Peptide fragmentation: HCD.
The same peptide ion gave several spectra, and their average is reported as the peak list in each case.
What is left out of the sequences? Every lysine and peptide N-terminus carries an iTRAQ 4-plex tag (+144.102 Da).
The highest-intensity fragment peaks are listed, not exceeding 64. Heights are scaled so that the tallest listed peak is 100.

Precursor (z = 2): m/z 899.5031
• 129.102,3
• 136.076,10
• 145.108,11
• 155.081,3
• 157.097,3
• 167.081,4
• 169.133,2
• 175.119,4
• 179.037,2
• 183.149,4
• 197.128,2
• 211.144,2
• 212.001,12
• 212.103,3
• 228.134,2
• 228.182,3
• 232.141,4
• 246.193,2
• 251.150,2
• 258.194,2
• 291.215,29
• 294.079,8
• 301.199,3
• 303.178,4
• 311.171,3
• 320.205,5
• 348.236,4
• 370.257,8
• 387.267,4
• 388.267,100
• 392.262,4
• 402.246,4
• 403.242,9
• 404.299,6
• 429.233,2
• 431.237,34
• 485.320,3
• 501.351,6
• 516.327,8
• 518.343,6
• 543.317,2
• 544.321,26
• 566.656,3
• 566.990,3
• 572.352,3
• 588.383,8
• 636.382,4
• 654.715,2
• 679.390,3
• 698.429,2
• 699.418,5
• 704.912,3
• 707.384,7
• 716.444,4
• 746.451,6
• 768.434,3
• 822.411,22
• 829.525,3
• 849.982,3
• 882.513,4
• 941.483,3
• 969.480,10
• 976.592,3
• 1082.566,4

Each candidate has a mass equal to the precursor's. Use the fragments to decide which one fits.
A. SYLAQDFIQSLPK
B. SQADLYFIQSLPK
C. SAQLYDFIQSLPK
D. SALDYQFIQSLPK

Selected: C, SAQLYDFIQSLPK. b and y ions matched in the spectrum: 12 for A, 12 for B, 15 for C and 12 for D.

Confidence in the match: 99%
Peaks accounted for:
  136.076 immonium Y
  145.108 intact tag
  183.149 internal LP-CO
  211.144 internal LP
  232.141 b1+
  291.215 y1+
  303.178 b2+
  370.257 y2-H2O+
  388.267 y2+
  403.242 a3+
  431.237 b3+
  501.351 y3+
  516.327 a4+
  544.321 b4+
  588.383 y4+
  679.390 a5+
  698.429 y5-H2O+
  699.418 y5-NH3+
  707.384 b5+
  716.444 y5+
  822.411 b6+
  829.525 y6+
  941.483 a7+
  969.480 b7+
  976.592 y7+
  1082.566 b8+